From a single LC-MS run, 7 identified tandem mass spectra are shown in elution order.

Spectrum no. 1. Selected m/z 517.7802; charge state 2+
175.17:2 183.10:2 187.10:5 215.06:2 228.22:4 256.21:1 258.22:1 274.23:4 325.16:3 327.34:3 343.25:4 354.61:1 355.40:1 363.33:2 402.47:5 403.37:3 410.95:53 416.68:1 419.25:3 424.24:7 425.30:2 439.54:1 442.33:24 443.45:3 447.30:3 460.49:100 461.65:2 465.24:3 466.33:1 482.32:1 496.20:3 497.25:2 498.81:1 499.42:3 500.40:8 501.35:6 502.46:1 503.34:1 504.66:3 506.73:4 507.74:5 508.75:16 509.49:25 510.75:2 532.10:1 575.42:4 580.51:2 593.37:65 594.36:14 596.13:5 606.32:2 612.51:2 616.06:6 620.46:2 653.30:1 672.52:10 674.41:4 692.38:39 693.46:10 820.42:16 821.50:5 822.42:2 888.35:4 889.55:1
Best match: DVKVPGYEK
Probability correct: 99%
PTMs: none; Matched intensity: 72%
Ion assignments: 460.49 y8++; 593.37 y5; 410.95 y7++; 692.38 y6; 442.33 b4; 508.75 prec-H2O++; 820.42 y7; 594.36 y5 isotope; 693.46 y6 isotope; 424.24 b4-H2O; 821.50 y7 isotope; 187.10 a2; 343.25 b3; 674.41 y6-H2O; 888.35 b8; 496.20 y4; 443.45 b4 isotope; 325.16 b3-H2O; 215.06 b2; 889.55 b8 isotope

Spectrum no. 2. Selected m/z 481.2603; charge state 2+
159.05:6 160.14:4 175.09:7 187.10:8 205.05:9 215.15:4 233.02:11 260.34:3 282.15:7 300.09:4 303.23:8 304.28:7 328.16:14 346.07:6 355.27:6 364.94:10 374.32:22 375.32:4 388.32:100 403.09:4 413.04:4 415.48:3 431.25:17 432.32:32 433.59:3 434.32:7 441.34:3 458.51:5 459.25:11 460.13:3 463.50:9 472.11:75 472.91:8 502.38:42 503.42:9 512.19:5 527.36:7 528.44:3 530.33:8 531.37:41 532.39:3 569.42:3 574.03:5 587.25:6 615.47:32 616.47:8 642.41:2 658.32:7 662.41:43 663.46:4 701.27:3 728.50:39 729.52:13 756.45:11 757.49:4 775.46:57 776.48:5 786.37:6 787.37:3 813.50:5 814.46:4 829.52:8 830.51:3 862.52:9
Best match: VSLMVQER
Probability correct: 99%
PTMs: none; Matched intensity: 52%
Ion assignments: 388.32 y6++; 472.11 prec-H2O++; 775.46 y6; 662.41 y5; 531.37 y4; 432.32 y3; 431.25 b4; 862.52 y7; 530.33 b5; 187.10 b2; 175.09 y1; 282.15 b3-H2O; 304.28 y2; 776.48 y6 isotope; 663.46 y5 isotope; 532.39 y4 isotope

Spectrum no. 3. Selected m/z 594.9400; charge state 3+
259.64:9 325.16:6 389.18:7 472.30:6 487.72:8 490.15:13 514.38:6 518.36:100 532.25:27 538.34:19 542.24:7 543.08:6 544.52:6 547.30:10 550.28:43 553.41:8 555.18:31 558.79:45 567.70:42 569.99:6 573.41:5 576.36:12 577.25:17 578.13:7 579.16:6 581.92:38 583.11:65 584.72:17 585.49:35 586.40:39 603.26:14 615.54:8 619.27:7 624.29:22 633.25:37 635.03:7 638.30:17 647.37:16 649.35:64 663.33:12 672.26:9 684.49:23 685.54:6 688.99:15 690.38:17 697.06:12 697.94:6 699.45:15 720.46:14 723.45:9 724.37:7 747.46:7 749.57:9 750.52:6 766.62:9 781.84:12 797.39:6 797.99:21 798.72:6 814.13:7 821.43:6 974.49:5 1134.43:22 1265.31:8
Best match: SDDATLSGSQTAMPVM[Oxidation]R
Probability correct: 99%
PTMs: oxidation on M16; Matched intensity: 51%
Ion assignments: 518.36 y4; 649.35 y5; 558.79 b12-H2O++; 567.70 b12++; 581.92 y11-H2O++; 633.25 b13++; 532.25 b11++; 624.29 b13-H2O++; 1134.43 b12; 538.34 y10-H2O++; 690.38 b7; 647.37 y12++; 688.99 y13-H2O++; 720.46 y6; 603.26 b6; 490.15 b5; 547.30 y10++; 259.64 y4++; 672.26 b7-H2O; 747.46 b8; 389.18 b4; 821.43 y7; 325.16 y5++; 472.30 b5-H2O

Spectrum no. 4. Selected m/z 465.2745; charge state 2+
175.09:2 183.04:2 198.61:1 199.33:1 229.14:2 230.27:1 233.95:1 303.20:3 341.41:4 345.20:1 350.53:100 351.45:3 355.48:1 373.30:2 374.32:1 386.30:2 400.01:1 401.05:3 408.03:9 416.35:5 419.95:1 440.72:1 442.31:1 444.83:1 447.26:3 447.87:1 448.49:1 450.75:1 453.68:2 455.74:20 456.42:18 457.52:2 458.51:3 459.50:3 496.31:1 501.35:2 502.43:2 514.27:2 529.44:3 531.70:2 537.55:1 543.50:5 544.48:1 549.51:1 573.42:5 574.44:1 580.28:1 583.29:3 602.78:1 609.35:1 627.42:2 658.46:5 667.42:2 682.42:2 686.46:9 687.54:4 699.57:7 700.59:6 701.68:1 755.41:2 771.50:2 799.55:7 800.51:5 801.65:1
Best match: ASLEILQR
Probability correct: 90%
PTMs: none; Matched intensity: 15%
Ion assignments: 456.42 prec-H2O++; 658.46 y5; 416.35 y3; 529.44 y4; 303.20 y2; 627.42 b6; 386.30 y6++; 373.30 a4; 514.27 b5; 175.09 y1

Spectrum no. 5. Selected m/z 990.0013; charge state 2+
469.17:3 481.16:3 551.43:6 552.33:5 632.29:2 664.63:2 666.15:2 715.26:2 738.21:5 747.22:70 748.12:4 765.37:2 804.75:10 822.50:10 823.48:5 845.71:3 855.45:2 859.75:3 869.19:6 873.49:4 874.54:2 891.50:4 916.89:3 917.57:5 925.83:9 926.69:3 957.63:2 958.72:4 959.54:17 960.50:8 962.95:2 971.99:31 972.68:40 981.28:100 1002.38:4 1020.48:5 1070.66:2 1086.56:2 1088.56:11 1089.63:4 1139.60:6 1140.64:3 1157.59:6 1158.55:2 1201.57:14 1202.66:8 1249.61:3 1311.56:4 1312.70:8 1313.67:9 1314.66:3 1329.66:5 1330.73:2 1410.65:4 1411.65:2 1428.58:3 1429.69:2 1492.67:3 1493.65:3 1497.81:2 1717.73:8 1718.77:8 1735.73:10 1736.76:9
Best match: ELEDYKLEHGTISGYPK
Probability correct: 90%
PTMs: none; Matched intensity: 69%
Ion assignments: 981.28 prec-H2O++; 747.22 y13++; 959.54 y9; 1201.57 y11; 1088.56 y10; 822.50 y8; 804.75 y14++; 1735.73 b15; 925.83 y16++; 1312.70 y12-NH3; 1717.73 b15-H2O; 960.50 y9 isotope; 1202.66 y11 isotope; 869.19 y15++; 551.43 y5; 1139.60 b9-H2O; 1157.59 b9; 1329.66 y12; 823.48 y8 isotope; 1020.48 b8; 873.49 b7-H2O; 1089.63 y10 isotope; 1410.65 b12-H2O; 1002.38 b8-H2O; 891.50 b7; 1428.58 b12; 1492.67 y13; 1493.65 y13 isotope; 469.17 b4-H2O; 1429.69 b12 isotope; 1158.55 b9 isotope; 1497.81 b13-H2O; 632.29 b5-H2O; 765.37 y7; 1330.73 y12 isotope; 1070.66 y10-H2O

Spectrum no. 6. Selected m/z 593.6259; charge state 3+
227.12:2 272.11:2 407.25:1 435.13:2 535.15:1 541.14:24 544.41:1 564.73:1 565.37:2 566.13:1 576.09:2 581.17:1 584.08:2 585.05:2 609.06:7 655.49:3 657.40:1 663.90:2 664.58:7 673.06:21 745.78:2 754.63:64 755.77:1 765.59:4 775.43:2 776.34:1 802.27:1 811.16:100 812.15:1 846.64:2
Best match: SALYQSYDDAINKYK
Probability correct: 90%
PTMs: none; Matched intensity: 84%
Ion assignments: 811.16 y13++; 754.63 y12++; 541.14 y13+++; 673.06 y11++; 609.06 y10++; 663.90 y11-H2O++; 272.11 b3; 565.37 y9++

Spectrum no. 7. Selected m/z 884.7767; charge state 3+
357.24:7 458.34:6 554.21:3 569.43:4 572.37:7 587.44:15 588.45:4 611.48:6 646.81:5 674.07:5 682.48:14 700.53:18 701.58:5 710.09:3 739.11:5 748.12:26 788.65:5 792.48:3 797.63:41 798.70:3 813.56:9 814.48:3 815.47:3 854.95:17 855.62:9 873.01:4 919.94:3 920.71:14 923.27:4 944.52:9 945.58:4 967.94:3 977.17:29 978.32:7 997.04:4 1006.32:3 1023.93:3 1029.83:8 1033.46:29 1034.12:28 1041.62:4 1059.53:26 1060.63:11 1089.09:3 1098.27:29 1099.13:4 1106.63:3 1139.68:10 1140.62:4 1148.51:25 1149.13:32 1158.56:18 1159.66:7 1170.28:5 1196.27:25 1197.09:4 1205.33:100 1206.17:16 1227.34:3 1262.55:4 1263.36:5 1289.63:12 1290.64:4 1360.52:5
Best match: KADAWKDYQDAAMVDMILETLPK
Probability correct: 99%
PTMs: none; Matched intensity: 74%
Ion assignments: 1205.33 b21++; 797.63 b14++; 1098.27 b19++; 977.17 y17++ or b17++; 1033.46 b18++; 748.12 b13++; 1059.53 y9; 1196.27 b21-H2O++; 1148.51 b20++; 1158.56 y10; 700.53 y6 or b6; 854.95 b15++; 587.44 y5; 920.71 b16++; 682.48 b12++ or y6-H2O; 1289.63 y11; 1060.63 y9 isotope; 1139.68 b20-H2O++; 944.52 y8; 813.56 y7; 572.37 b5; 357.24 y3; 1159.66 y10 isotope; 611.48 b10++; 458.34 y4; 646.81 b11++; 1290.64 y11 isotope; 588.45 y5 isotope; 1262.55 y22++; 569.43 y5-H2O; 945.58 y8 isotope; 1227.34 y21++; 815.47 b7; 1106.63 b9; 814.48 y7 isotope

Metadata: The sample material stems from Magallana gigas. The digest was prepared with trypsin. Tandem mass spectra were obtained by CID. Fragment masses are of low resolution, good to about 0.5 m/z.